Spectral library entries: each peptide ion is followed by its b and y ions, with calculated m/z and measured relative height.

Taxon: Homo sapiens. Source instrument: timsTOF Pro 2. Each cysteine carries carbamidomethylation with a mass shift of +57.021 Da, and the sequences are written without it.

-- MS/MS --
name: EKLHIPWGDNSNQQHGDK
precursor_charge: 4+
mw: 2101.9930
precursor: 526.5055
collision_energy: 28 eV
#Peak m/z,norm. int.,label
258.145,58,b2
319.161,54,y3
371.229,31,b3
456.220,64,y4
457.210,55,y8^2+
508.288,86,b4
514.231,57,y9^2+
584.279,28,y5
600.255,25,y11^2+
621.372,69,b5
693.295,34,y12^2+
712.337,46,y6
718.425,100,b6
741.821,40,y13^2+
826.380,14,y7
913.412,14,y8
1199.504,27,y11

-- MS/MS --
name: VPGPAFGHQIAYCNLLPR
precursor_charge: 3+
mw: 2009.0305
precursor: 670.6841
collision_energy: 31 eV
#Peak m/z,norm. int.,label
254.150,44,b3
272.172,54,y2
306.695,75,y5^2+
385.256,32,y3
446.227,79,b9^2+
468.242,12,y7^2+
502.769,24,b10^2+
503.761,100,y8^2+
538.288,71,b11^2+
612.383,73,y5
692.861,12,y11^2+
756.856,89,b14^2+
763.389,24,b8
772.413,27,y6
794.906,62,y13^2+
830.425,45,y14^2+
878.951,51,y15^2+
907.462,92,y16^2+
935.477,51,y7
955.988,38,y17^2+
1006.514,25,y8
1075.568,64,b11
1119.598,28,y9
1238.632,12,b12
1247.656,26,y10

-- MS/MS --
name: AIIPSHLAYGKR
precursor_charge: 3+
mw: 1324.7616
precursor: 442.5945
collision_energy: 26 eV
#Peak m/z,norm. int.,label
360.235,29,y3
422.743,35,y7^2+
466.259,29,y8^2+
483.774,16,b9^2+
514.785,100,y9^2+
523.299,35,y4
571.327,33,y10^2+
576.332,13,b11^2+
594.336,51,y5
707.420,89,y6
844.479,4,y7
931.511,20,y8
1028.564,13,y9

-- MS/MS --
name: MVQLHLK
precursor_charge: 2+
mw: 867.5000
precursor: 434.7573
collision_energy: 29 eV
#Peak m/z,norm. int.,label
260.197,6,y2
359.175,19,b3
397.256,100,y3
510.340,17,y4
638.398,15,y5
737.467,45,y6